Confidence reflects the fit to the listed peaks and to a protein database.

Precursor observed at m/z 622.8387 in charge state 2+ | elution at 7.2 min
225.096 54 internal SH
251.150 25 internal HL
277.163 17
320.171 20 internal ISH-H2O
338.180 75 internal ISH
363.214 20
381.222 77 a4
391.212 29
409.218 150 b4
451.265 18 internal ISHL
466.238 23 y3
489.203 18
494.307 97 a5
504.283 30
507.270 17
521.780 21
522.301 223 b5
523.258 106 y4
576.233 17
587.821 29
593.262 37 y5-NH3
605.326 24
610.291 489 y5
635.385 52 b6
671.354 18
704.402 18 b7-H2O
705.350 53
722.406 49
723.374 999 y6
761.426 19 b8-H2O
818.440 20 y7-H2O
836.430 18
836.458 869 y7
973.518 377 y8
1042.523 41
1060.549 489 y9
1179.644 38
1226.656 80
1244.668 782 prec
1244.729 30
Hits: {"AISHLISGYQR": 0.98}
Mods: none
Elemental formula: C55H89N17O16
Error: -3.6 ppm
Bonds covered: 7 of 10

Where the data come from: Digested with trypsin.